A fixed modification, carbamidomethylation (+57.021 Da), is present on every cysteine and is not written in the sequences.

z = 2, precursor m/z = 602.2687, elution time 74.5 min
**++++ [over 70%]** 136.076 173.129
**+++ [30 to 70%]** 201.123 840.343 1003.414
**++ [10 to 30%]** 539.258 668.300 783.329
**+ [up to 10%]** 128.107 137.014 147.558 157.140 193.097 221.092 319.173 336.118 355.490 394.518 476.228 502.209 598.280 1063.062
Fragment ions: y3+ +GSR 319.173, y5+ +GY 539.258, y6+ +E 668.300, y7+ +D 783.329, y8+ +G 840.343, y9+ +Y 1003.414, y9++ 502.209, b2+ +SL 201.123, a2+ 173.129, internal YG-CO 193.097, internal YG 221.092, internal YGD 336.118, imm Y 136.076
Interpretation: SLYGDEGYGSR
Confidence in the match: 99%
Alternatives: none found
Formula: C51H74N14O20
Error: +2.0 ppm
Share of listed intensity explained: 89%
Bonds covered: 6 of 10
Source protein: Uncharacterized protein (LOC112276829, A0A2K1IGC6)
Protein positions: 312-322
Taxon: Physcomitrium patens
Neutral mass: 1202.523 Da
Order not shown by the fragments: S1-L2, G7-Y8, G9-R11

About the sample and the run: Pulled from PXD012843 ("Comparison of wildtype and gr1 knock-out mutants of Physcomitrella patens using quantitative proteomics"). Sample origin: Physcomitrium patens. Experimental condition: material: protonema; treatment: low light; mixed genotypes: wild type background (plastid roGFP2 sensor line) and gr1 knockout. The digestion used trypsin. Peptides were fragmented with HCD and the spectra were recorded on Q Exactive.